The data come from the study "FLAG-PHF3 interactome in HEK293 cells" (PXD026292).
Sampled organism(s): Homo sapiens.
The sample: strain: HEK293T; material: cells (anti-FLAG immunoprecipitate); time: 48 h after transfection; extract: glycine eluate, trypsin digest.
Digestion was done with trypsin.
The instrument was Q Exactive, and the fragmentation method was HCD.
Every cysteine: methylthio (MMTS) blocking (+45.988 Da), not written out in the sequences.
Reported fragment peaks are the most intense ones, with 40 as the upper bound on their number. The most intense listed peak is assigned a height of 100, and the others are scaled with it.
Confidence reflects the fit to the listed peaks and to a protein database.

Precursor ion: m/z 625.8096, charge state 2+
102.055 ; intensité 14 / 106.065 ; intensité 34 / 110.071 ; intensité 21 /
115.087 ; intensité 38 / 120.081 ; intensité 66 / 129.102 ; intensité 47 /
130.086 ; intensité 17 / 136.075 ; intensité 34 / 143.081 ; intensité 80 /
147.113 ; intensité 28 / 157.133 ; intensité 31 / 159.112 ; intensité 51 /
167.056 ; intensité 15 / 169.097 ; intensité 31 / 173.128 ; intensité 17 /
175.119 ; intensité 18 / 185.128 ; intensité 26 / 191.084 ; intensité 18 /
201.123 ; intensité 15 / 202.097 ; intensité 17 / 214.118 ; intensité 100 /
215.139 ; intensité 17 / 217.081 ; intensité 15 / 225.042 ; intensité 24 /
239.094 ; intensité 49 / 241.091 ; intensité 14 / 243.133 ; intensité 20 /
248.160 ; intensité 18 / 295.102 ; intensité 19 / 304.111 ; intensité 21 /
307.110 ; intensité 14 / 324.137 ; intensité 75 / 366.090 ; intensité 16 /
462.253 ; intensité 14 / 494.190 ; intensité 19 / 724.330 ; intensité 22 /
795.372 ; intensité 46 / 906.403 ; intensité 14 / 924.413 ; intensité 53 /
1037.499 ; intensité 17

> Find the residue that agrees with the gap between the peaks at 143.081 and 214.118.
Peak-to-peak difference 71.037; matches alanine (A), residue mass 71.037.

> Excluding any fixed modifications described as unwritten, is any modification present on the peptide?
No modification to report.

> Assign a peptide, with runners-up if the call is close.
AAALEACLDVTK
Confidence in the match: confident
Also possible: none in contention

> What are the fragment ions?
immonium E: 102.055
a2: 115.087
y1-H2O: 129.102
y1-NH3: 130.086
b2: 143.081
y1: 147.113
b3: 214.118
y2: 248.160
y4: 462.253
y6: 724.330
y7: 795.372
y8-H2O: 906.403
y8: 924.413
y9: 1037.499

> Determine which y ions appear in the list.
y1, y2, y4, y6, y7, y8 and y9.

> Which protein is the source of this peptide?
Nuclear speckle splicing regulatory protein 1 (NSRP1, Q9H0G5), residues 165 to 176.

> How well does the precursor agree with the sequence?
Computed m/z 625.8096, giving 0.0 ppm error.